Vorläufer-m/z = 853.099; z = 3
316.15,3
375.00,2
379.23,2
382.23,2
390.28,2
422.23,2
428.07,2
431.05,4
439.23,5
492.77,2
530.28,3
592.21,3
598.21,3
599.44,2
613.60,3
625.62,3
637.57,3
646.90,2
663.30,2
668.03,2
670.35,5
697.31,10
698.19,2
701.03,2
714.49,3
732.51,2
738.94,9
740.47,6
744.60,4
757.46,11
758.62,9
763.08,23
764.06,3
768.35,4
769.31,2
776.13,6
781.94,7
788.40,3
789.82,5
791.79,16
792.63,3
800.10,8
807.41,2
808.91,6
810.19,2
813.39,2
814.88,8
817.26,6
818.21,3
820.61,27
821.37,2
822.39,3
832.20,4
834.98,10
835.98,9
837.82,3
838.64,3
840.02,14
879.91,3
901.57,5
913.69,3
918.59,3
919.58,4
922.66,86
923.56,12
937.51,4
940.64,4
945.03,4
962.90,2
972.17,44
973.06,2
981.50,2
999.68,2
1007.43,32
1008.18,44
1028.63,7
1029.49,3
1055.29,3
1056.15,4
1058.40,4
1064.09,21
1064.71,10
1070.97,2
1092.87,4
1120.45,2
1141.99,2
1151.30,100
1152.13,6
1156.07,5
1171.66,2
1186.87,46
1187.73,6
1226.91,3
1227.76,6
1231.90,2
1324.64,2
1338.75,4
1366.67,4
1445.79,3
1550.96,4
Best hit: NAAC[Propionamide]LAVFGDSITTDHISPAGNIAK, 75%
Interpreted peaks:
ion	m/z
b4	431.05
y7	670.35
b7-NH3	697.31
b7-NH3 M+1	698.19
b7	714.49
y8	757.46
y15++	763.08
y23+++	791.79
y16++	820.61
y17-H2O++	840.02
b9	918.59
y18++	922.66
y19++	972.17
y10 or y20++	1007.43
b20++	1028.63
y21++	1064.09
y22++	1151.30
y23++	1186.87
y13	1324.64

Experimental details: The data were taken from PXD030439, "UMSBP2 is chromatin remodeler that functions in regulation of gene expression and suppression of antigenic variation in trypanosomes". Organism(s): Trypanosoma brucei. Proteins were cut into peptides with trypsin. The instrument was LTQ Orbitrap, and the fragmentation method was CID. Fragment m/z values are accurate only to about 0.5.